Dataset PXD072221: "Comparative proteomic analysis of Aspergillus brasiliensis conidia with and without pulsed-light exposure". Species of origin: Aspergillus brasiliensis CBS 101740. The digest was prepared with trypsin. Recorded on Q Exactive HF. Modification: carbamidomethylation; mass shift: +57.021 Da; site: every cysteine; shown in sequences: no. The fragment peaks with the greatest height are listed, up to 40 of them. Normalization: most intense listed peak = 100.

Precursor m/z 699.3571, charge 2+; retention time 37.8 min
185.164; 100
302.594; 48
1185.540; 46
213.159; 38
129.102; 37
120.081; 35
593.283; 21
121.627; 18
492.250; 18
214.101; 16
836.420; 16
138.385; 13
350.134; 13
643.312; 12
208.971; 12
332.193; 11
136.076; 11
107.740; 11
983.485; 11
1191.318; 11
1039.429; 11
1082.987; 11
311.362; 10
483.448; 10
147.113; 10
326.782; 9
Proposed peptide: LVSDFFNKDANK, good, 90%
Modifications: none; Formula: C63H96N16O20; Monoisotopic mass: 1396.6987 Da; Mass error: +0.7 ppm; Explained intensity: 64%; Bonds covered: 5 of 11
Assigned peaks: y1+ = 147.113 | y3+ = 332.193 | y7+ = 836.420 | y8+ = 983.485 | y8++ = 492.250 | y10+ = 1185.540 | y10++ = 593.283 | b2+ = 213.159 | y1-H2O+ = 129.102 | a2+ = 185.164 | internal SDF = 350.134 | Imm-F = 120.081